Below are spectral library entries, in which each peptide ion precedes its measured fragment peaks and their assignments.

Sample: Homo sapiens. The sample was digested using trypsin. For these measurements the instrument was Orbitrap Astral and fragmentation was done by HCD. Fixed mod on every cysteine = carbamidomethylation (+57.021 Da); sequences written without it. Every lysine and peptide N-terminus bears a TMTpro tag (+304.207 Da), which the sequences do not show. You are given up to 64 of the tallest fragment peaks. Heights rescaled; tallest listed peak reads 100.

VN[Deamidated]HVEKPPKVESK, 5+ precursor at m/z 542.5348
-----
110.071 69 [immonium H]
156.076 20
175.133 13
230.169 14
233.181 13
305.215 32 [whole tag]
314.689 68
328.688 64 [b3++]
388.287 64
400.247 21
404.280 28 [b1]
419.249 14
439.598 43 [b6+++]
442.744 26 [b5++]
449.275 16
451.319 21 [y1]
465.294 15
490.325 14
502.266 15
503.253 13
512.903 13
515.288 13
519.311 100 [b2]
544.759 14
558.853 13
559.575 16
567.973 14
579.894 17
581.338 17
590.343 25
600.386 15
609.059 18 [y8+++]
609.401 18
612.044 15
628.128 18
632.726 15
633.626 16
642.401 20
648.412 66 [y6++]
648.923 17
652.411 51
656.365 30 [b3]
669.367 39
670.386 18
685.097 36 [y10+++]
685.423 21
696.437 13
696.937 75 [y7++]
718.086 13
727.355 14
754.437 26
769.467 17
785.067 15
794.125 34
797.484 14
798.495 15
802.947 15
821.203 15
889.536 13
897.043 17
949.084 18
1112.113 18
1232.735 20
1237.744 20
-----
Match confidence: 0.99